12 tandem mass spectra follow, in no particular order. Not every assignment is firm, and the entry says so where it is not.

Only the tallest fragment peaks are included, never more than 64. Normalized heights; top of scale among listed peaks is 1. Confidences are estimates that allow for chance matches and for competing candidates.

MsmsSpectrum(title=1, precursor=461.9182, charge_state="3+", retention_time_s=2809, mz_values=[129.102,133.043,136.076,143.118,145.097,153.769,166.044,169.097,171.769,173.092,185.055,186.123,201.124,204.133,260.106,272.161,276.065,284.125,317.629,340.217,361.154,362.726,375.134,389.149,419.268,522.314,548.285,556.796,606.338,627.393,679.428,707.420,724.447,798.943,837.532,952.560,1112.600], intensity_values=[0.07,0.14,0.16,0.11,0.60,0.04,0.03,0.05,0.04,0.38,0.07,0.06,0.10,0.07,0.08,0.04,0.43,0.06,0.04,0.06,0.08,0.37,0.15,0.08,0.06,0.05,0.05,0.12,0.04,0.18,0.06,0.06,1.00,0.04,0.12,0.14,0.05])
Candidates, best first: unidentified

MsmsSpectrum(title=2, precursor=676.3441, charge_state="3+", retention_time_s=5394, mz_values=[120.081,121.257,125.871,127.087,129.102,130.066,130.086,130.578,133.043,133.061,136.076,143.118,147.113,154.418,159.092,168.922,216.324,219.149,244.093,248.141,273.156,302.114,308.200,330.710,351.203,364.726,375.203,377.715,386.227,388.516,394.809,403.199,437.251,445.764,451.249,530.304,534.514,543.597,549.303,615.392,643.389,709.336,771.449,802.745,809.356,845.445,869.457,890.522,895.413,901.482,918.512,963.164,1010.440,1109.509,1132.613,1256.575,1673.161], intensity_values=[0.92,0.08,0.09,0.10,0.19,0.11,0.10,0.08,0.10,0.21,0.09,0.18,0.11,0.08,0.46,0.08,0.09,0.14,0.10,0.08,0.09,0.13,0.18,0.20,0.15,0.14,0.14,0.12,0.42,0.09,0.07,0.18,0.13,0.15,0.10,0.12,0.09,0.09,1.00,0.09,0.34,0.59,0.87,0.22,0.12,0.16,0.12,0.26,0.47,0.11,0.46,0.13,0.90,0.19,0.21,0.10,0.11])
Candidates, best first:
1. [Carbamyl]-TKRTIQFVDWC[Carbamidomethyl]PTGFK, probability 50%
2. TK[Carbamyl]RTIQFVDWC[Carbamidomethyl]PTGFK, probability 35%
The fragments leave the site open.
Ions assigned, taking the likeliest candidate: 549.303: y5; 120.081: imm(F); 1010.440: y8; 771.449: b6; 709.336: y6; 895.413: y7; 918.512: b7; 159.092: imm(W); 386.227: b6(2+); 643.389: b5; 890.522: a7; 1132.613: b9; 129.102: y1-H2O; 1109.509: y9; 403.199: int PTGF; 351.203: y3; 375.203: int QFV; 302.114: int DW; 530.304: b4; 377.715: b6-NH3(2+); 147.113: y1; 901.482: b7-NH3; 130.086: y1-NH3; 1256.575: y10; 133.043: imm(C(cam)); 451.249: b7-NH3(2+); 273.156: b2; 615.392: a5

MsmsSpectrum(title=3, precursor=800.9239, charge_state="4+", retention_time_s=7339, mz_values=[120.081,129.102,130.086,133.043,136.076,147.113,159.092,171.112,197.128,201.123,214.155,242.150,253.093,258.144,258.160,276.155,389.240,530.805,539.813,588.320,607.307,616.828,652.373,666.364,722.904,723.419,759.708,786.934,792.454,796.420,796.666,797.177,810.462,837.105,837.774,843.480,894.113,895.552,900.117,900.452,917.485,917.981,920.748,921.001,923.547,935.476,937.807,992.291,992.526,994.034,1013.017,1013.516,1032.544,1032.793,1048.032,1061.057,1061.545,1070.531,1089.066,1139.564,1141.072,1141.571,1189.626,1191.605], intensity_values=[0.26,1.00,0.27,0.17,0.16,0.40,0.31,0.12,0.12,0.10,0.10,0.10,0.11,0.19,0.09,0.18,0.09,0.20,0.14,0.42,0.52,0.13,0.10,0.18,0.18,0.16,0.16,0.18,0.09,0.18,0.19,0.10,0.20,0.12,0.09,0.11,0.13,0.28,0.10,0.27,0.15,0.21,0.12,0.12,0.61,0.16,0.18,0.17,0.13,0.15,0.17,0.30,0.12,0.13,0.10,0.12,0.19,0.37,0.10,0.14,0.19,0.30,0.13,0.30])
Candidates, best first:
1. RPWVLASLHN[Deamidated]GVIQLWDYRMC[Carbamidomethyl]TLLEK via the M+1 peak, probability 90%
Explained intensity: 66%; Bonds covered: 14 of 25
Ions assigned: 129.102: y1-H2O; 923.547: b8; 607.307: y9(2+); 588.320: b10(2+); 147.113: y1; 1070.531: y17(2+); 159.092: imm(W); 1013.516: y16(2+) isotope; 895.552: a8; 900.452: b22(3+) isotope; 130.086: y1-NH3; 530.805: b9(2+); 810.462: b7; 258.144: y2-H2O; 796.666: precursor-NH3(4+) isotope; 722.904: b13(2+); 276.155: y2; 796.420: precursor-NH3(4+); 937.807: b23(3+); 666.364: b12(2+); 786.934: b14(2+); 133.043: imm(C(cam)); 1013.017: y16(2+); 136.076: imm(Y); 759.708: y18(3+); 994.034: b17(2+); 616.828: b11(2+); 253.093: int HN[Deamidated]; 843.480: b15(2+); 900.117: b22(3+); 201.123: int SL; 214.155: int IQ-CO; 242.150: int IQ; 389.240: y3; 792.454: b7-H2O

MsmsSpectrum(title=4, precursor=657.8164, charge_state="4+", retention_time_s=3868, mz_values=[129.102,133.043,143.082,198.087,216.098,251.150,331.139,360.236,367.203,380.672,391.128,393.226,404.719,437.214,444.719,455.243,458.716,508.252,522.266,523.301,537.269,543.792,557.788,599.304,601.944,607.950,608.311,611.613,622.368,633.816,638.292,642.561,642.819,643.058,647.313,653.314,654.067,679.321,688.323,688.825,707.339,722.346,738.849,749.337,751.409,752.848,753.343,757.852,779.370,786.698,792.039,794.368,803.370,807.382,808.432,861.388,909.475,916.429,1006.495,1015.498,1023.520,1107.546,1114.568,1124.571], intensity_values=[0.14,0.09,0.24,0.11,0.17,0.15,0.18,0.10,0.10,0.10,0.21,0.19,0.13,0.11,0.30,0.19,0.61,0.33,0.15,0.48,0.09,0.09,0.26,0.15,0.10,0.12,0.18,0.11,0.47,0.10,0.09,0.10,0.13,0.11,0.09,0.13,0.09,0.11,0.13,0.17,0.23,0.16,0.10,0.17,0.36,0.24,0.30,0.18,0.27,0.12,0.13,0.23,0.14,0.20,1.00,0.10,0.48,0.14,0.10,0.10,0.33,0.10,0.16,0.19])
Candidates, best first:
1. [Carbamyl]-VLHEAEGHVVTC[Carbamidomethyl]ETNTGEVYRGK, probability 90%
Precursor error: -1.3 ppm; Explained intensity: 79%; Bonds covered: 19 of 22; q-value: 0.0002
Ions assigned: 808.432: y7; 458.716: b8(2+); 523.301: y4; 909.475: y8; 622.368: y5; 751.409: y6; 508.252: b9(2+); 1023.520: y9; 753.343: b13(2+) isotope; 779.370: b7; 557.788: b10(2+); 752.848: b13(2+); 143.082: b1; 794.368: b14-H2O(2+); 391.128: int TC[Carbamidomethyl]E; 807.382: y14(2+); 393.226: b3; 1124.571: y10; 455.243: y8(2+); 608.311: b11(2+); 757.852: y13(2+); 688.825: b12(2+) isotope; 216.098: int TN; 749.337: y13-NH3(2+); 1114.568: b10; 722.346: b6; 599.304: b11-H2O(2+); 522.266: b4; 251.150: int LH; 916.429: b8; 803.370: b14(2+); 129.102: y1-H2O; 653.314: precursor-H2O(4+); 688.323: b12(2+); 404.719: y7(2+); 198.087: int TN-H2O; 679.321: y18(3+); 1015.498: b9; 1107.546: y10-NH3; 367.203: y6-H2O(2+); 360.236: y3; 1006.495: y9-NH3; 133.043: imm(C(cam))

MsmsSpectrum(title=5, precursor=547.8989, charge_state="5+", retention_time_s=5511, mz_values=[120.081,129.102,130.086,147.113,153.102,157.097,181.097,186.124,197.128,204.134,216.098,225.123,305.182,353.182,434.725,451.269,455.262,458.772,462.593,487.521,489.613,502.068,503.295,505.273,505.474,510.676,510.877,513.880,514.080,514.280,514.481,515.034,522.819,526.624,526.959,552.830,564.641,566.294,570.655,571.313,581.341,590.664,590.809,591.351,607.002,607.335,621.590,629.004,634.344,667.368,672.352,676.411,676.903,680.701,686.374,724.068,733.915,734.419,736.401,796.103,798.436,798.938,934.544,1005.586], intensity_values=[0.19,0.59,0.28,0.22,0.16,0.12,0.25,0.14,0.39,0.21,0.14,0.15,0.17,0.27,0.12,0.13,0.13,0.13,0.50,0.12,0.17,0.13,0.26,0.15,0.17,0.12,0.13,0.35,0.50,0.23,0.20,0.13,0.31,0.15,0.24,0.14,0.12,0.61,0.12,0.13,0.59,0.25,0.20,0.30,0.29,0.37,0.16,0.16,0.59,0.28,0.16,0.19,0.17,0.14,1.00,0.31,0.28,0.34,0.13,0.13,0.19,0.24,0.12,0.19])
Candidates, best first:
1. GLT[Dehydrated]PSQIGVMLRDSHGVAQVRFVTGK, probability 25%
2. GLTPS[Dehydrated]QIGVMLRDSHGVAQVRFVTGK, probability 20%
3. GLTPSQIGVMLRD[Dehydrated]SHGVAQVRFVTGK, probability 15%
4. GLTPSQIGVMLRDS[Dehydrated]HGVAQVRFVTGK, probability 10%
5. another sequence or form, probability 30%
The fragments leave the site open.
Ions assigned, taking the likeliest candidate: 686.374: y19(3+); 566.294: b6; 129.102: y1-H2O; 634.344: y17(3+); 581.341: y11(2+); 462.593: y13(3+); 514.080: y24(5+) isotope; 197.128: int LT[Dehydrated]; 513.880: y24(5+); 724.068: y20(3+); 667.368: y18(3+); 130.086: y1-NH3; 503.295: y9(2+); 590.664: y16(3+); 181.097: int T[Dehydrated]P; 514.280: y24(5+) 2nd isotope; 147.113: y1; 204.134: y2; 514.481: y24(5+) 3rd isotope; 1005.586: y9; 120.081: imm(F); 305.182: y3; 153.102: b2-H2O; 186.124: y2-H2O; 216.098: int SQ; 552.830: y10(2+); 458.772: y8-H2O(2+); 736.401: b8; 157.097: int GV; 934.544: y8

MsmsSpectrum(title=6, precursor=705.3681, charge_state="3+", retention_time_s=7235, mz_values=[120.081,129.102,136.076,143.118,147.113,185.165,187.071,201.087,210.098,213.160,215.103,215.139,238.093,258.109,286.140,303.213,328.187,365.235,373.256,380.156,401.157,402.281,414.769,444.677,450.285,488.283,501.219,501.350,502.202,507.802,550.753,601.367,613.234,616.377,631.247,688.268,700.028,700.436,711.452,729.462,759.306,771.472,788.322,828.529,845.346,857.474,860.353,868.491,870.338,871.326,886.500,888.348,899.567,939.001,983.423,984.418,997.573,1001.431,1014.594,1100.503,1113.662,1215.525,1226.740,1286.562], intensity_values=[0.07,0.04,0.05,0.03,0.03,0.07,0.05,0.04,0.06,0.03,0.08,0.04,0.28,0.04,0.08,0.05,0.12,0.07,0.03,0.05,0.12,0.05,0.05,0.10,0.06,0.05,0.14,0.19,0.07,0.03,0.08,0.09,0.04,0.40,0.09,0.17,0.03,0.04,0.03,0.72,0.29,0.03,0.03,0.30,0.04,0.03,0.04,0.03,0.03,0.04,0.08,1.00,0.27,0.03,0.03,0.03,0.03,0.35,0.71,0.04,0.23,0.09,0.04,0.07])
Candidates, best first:
1. [Carbamyl]-GHYTEGAELVDAVLDVVRK, probability 85%
2. another sequence or form, probability 15%
Precursor error: +1.0 ppm; Explained intensity: 92%; Bonds covered: 17 of 18; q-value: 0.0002
Ions assigned: 888.348: b8; 729.462: y6; 1014.594: y9; 616.377: y5; 1001.431: b9; 828.529: y7; 759.306: b7; 238.093: b2; 899.567: y8; 1113.662: y10; 501.350: y4; 688.268: b6; 501.219: b9(2+); 328.187: int LVD; 401.157: b3; 444.677: b8(2+); 1215.525: b11; 631.247: b5; 550.753: b10(2+); 286.140: int VDA; 215.103: int VD; 1286.562: b12; 502.202: b4; 185.165: int LV-CO; 365.235: y6(2+); 210.098: a2; 450.285: y8(2+); 414.769: y7(2+); 380.156: b7(2+); 187.071: int EG; 303.213: y2; 136.076: imm(Y); 402.281: y3; 1226.740: y11; 613.234: b5-H2O; 129.102: y1-H2O; 258.109: int EGA; 1100.503: b10; 860.353: a8; 201.087: int AE; 147.113: y1; 984.418: b9-H2O isotope; 213.160: int LV; 711.452: y6-H2O; 997.573: y9-NH3; 870.338: b8-H2O; 983.423: b9-H2O; 939.001: y17(2+); 857.474: y16(2+); 507.802: y9(2+)

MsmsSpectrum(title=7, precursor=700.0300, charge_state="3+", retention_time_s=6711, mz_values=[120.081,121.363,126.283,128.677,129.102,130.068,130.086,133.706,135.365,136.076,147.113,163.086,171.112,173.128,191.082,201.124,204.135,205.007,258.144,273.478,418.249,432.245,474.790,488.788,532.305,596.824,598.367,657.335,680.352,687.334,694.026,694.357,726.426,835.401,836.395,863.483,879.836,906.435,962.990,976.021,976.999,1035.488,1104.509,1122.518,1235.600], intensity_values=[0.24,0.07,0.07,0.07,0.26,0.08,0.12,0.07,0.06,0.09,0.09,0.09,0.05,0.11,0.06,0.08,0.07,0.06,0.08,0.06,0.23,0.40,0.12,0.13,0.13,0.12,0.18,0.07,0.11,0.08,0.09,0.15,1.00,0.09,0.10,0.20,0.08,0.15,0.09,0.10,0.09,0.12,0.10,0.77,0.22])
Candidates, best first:
1. [Carbamyl]-ARTILQHLSEAWRC[Carbamidomethyl]WK, probability 85%
2. another sequence or form, probability 15%
Precursor error: -0.4 ppm; Explained intensity: 66%; Bonds covered: 8 of 15; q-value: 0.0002
Ions assigned: 726.426: b6; 1122.518: y8; 432.245: b7(2+); 129.102: y1-H2O; 1235.600: y9; 863.483: b7; 598.367: b5; 694.357: precursor-NH3(3+); 906.435: y6; 532.305: b9(2+); 488.788: b8(2+); 130.086: y1-NH3; 596.824: b10(2+); 1035.488: y7; 173.128: int LS-CO; 1104.509: y8-H2O; 147.113: y1; 694.026: precursor-H2O(3+); 835.401: y5; 201.124: int LS

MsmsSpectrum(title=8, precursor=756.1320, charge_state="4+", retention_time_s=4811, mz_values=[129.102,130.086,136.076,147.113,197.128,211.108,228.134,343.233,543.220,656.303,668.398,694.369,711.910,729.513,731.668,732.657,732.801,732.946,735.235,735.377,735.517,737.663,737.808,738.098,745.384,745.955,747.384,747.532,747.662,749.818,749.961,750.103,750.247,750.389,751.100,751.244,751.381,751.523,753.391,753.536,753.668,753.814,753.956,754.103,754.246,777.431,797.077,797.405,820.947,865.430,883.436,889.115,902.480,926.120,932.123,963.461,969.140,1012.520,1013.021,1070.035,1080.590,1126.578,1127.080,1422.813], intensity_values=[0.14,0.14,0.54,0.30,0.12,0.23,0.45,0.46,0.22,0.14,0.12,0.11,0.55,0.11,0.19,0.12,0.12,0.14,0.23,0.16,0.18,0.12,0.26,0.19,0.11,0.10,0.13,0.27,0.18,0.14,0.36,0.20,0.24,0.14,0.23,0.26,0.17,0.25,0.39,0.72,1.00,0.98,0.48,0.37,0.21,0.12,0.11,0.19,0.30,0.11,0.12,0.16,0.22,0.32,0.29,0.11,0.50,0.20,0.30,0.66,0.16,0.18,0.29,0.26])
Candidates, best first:
1. VQEFEHIN[Deamidated]GYYSMPEMIRKPVEPVK, probability 75%
2. VQEFEHINGYYSMPEMIRKPVEPVK via the M+1 peak, probability 15%
Deamidation and a 13C precursor both add about 1 Da.
Ions assigned, taking the likeliest candidate: 1070.035: y18(2+); 711.910: y12(2+); 136.076: imm(Y); 343.233: y3; 228.134: b2; 1013.021: y17(2+) isotope; 147.113: y1; 820.947: y14(2+); 932.123: y23(3+); 1127.080: y19(2+) isotope; 1422.813: y12; 211.108: b2-NH3; 902.480: y15(2+); 543.220: int EFEH; 1012.520: y17(2+); 797.405: y20(3+) isotope; 1126.578: y19(2+); 751.381: y19(3+); 889.115: y22(3+); 130.086: y1-NH3; 129.102: y1-H2O; 777.431: y13(2+); 668.398: y6; 883.436: b7; 797.077: y20(3+)

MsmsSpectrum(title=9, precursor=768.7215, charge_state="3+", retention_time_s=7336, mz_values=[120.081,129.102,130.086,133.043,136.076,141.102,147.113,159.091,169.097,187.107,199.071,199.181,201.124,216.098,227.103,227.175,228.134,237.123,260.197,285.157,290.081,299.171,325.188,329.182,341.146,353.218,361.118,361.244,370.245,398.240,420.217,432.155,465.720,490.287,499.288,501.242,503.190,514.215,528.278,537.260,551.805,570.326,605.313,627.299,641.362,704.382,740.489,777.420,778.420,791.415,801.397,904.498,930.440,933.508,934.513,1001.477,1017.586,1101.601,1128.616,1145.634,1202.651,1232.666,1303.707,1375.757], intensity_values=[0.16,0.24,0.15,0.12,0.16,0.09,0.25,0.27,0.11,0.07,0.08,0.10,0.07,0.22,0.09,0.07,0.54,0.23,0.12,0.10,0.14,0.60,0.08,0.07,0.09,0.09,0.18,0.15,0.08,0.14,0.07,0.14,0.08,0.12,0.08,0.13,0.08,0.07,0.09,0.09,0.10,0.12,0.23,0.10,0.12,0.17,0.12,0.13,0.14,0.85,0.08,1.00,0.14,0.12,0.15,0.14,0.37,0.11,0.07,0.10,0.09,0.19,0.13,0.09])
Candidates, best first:
1. INAVTAAC[Carbamidomethyl]EAASQILSVDETIK, probability 90%
Precursor error: -10.9 ppm; Explained intensity: 71%; Bonds covered: 20 of 21; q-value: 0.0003
Ions assigned: 904.498: y8; 791.415: y7; 299.171: b3; 228.134: b2; 1017.586: y9; 147.113: y1; 129.102: y1-H2O; 605.313: y5; 216.098: int SQ; 1232.666: y11; 361.118: int AC[Carbamidomethyl]E; 704.382: y6; 361.244: y3; 130.086: y1-NH3; 1001.477: b10; 432.155: int AAC[Carbamidomethyl]E; 290.081: int C[Carbamidomethyl]E; 398.240: b4; 930.440: b9; 1303.707: y12; 490.287: y4; 133.043: imm(C(cam)); 260.197: y2; 570.326: b6; 641.362: b7; 169.097: int SV-H2O; 1145.634: y10; 199.181: int IL-CO; 285.157: int NAV; 370.245: a4; 801.397: b8; 499.288: b5; 187.107: int SV; 1128.616: y10-NH3; 227.175: int IL; 329.182: int SQI; 201.124: int VT

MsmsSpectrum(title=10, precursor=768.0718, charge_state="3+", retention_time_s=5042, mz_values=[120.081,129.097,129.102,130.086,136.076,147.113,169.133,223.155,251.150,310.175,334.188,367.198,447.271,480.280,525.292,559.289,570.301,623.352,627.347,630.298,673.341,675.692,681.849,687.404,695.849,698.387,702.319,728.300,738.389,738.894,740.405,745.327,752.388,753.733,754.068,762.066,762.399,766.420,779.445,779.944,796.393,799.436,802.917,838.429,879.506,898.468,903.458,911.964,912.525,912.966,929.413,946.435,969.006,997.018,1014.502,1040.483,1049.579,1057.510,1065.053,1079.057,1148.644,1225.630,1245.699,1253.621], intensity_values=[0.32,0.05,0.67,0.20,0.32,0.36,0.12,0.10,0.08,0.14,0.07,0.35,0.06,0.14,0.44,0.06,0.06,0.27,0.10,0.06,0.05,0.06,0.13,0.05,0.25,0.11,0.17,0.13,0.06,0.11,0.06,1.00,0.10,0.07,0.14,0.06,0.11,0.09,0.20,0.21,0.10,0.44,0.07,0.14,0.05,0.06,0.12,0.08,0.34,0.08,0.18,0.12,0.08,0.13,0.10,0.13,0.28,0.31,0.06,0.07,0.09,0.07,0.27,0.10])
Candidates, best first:
1. [Carbamyl]-AFPRDDPSKPVHLTAFIGYK, probability 80%
2. another sequence or form, probability 20%
Ions assigned: 745.327: b6; 129.102: y1-H2O; 799.436: y7; 525.292: y9(2+); 147.113: y1; 367.198: y3; 912.525: y8; 120.081: imm(F); 136.076: imm(Y); 1057.510: b9; 1049.579: y9; 623.352: y11(2+); 1245.699: y11; 695.849: b12(2+); 779.944: y14(2+) isotope; 130.086: y1-NH3; 779.445: y14(2+); 929.413: b8; 310.175: y2; 480.280: y4; 838.429: b15(2+); 997.018: b18(2+); 728.300: b6-NH3; 1040.483: b9-NH3; 903.458: b16-NH3(2+); 762.399: precursor-NH3(3+); 698.387: y6; 752.388: b13(2+); 1253.621: b11; 223.155: int HL-CO; 627.347: y5; 1148.644: y10; 251.150: int HL; 911.964: b16(2+); 334.188: int PVH; 802.917: b14(2+); 1225.630: a11; 630.298: b5; 447.271: int PVHL; 762.066: precursor-H2O(3+); 687.404: y12(2+)

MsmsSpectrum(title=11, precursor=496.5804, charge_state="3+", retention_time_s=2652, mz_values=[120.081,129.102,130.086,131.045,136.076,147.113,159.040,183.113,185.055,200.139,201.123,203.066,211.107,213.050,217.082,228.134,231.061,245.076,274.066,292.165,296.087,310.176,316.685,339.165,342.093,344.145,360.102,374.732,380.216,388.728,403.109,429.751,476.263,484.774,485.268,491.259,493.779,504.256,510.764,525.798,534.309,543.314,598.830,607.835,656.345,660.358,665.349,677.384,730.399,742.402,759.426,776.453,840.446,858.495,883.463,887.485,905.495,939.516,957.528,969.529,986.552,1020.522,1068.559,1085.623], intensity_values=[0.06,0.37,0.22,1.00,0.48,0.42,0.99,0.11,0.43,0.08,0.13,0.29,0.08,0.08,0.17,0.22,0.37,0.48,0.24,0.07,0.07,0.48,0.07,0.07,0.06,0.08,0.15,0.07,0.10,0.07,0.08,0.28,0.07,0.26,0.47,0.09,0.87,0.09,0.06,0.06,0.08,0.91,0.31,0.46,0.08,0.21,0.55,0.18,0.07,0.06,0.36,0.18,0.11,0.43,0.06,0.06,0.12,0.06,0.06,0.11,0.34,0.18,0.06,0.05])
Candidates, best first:
1. [Carbamyl]-DDEVQVVRGHYK, probability 90%
Precursor error: +2.0 ppm; Explained intensity: 74%; Bonds covered: 10 of 11; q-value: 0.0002
Ions assigned: 131.045: a1; 159.040: b1; 543.314: y9(2+); 493.779: y8(2+); 665.349: y11(2+); 136.076: imm(Y); 310.176: y2; 245.076: int DE; 485.268: y8-NH3(2+); 607.835: y10(2+); 858.495: y7; 147.113: y1; 129.102: y1-H2O; 759.426: y6; 986.552: y8; 598.830: y10-H2O(2+); 429.751: y7(2+); 274.066: b2; 130.086: y1-NH3; 228.134: int VQ; 660.358: y5; 217.082: int DE-CO; 969.529: y8-NH3; 380.216: y6(2+); 504.256: y4; 656.345: y11-H2O(2+); 344.145: int DEV; 403.109: b3; 200.139: int VQ-CO; 292.165: y2-H2O; 742.402: y6-NH3; 1085.623: y9

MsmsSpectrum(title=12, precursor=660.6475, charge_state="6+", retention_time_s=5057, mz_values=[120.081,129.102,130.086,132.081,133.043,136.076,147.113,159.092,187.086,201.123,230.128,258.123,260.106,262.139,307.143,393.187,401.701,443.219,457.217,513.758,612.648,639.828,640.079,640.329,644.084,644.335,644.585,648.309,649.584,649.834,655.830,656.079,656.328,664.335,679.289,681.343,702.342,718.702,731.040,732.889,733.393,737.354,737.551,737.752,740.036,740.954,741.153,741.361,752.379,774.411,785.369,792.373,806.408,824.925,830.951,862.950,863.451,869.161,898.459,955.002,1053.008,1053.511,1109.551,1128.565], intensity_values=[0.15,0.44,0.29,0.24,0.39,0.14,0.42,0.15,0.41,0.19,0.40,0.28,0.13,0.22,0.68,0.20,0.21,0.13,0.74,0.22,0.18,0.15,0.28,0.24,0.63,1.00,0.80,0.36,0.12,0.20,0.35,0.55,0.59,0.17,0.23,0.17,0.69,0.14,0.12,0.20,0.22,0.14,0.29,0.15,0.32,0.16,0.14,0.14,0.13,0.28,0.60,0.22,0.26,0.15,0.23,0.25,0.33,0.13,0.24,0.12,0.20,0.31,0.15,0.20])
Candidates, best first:
1. AWEVDTC[Carbamidomethyl]RGHYN[Deamidated]NVSC[Carbamidomethyl]VLFHARHELILSNSEDK via the M+1 peak, probability 35%
2. AWEVDTC[Carbamidomethyl]RGHYNN[Deamidated]VSC[Carbamidomethyl]VLFHARHELILSNSEDK via the M+1 peak, probability 35%
3. AWEVDTC[Carbamidomethyl]RGHYNNVSC[Carbamidomethyl]VLFHARHELILSNSEDK via the M+2 peak, probability 20%
Deamidation and a 13C precursor both add about 1 Da.
Ions assigned, taking the likeliest candidate: 129.102: y1-H2O; 147.113: y1; 230.128: a2; 133.043: imm(C(cam)); 130.086: y1-NH3; 258.123: b2; 898.459: y15(2+); 679.289: y6; 792.373: y7; 262.139: y2; 159.092: imm(W); 824.925: y14(2+); 120.081: imm(F); 136.076: imm(Y); 752.379: y19(3+); 955.002: y16(2+)

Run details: Sample from Trichoplusia ni. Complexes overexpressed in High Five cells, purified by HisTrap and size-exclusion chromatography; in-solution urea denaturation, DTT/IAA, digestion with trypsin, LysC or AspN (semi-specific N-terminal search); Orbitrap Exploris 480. Enzyme used for proteolysis: trypsin. Acquired on Orbitrap Exploris 480 with HCD.